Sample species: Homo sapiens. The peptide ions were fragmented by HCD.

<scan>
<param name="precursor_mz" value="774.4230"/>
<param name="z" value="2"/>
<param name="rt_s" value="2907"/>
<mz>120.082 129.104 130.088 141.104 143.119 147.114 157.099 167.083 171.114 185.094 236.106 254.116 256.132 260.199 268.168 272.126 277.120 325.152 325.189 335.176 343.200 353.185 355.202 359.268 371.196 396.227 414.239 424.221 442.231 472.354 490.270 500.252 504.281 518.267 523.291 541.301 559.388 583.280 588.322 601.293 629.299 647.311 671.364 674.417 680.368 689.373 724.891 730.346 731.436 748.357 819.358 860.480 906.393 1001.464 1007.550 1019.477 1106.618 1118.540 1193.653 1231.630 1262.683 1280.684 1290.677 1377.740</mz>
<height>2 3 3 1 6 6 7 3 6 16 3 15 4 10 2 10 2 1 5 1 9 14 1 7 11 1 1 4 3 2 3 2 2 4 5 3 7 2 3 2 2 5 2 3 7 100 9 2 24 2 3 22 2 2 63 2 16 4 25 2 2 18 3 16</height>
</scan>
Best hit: VAPSSVFEGDSIVLK (prob. 99%)
Precursor mass error: +4.6 ppm
Share of listed intensity explained: 87%
Neutral mass: 1546.831 Da
Residues whose order the peaks leave open: none
Fragment assignments: 120.082 is imm(F) | 129.104 is y1-H2O | 130.088 is y1-NH3 | 143.119 is a2 | 147.114 is y1 | 157.099 is int(PS-CO) | 167.083 is int(PS-H2O) | 171.114 is b2 | 185.094 is int(PS) | 254.116 is int(PSS-H2O) | 256.132 is int(APS) | 260.199 is y2 | 268.168 is b3 | 272.126 is int(PSS) | 277.120 is int(FE) | 355.202 is b4 | 359.268 is y3 | 371.196 is int(PSSV) | 414.239 is a5 | 424.221 is b5-H2O | 442.231 is b5 | 472.354 is y4 | 504.281 is y9^2 | 518.267 is int(PSSVF) | 523.291 is b6-H2O | 541.301 is b6 | 559.388 is y5 | 588.322 is y11-H2O^2 | 647.311 is int(PSSVFE) | 674.417 is y6 | 680.368 is y13-H2O^2 | 689.373 is y13^2 | 724.891 is y14^2 | 731.436 is y7 | 860.480 is y8 | 1007.550 is y9 | 1106.618 is y10 | 1193.653 is y11 | 1262.683 is y12-H2O | 1280.684 is y12 | 1377.740 is y13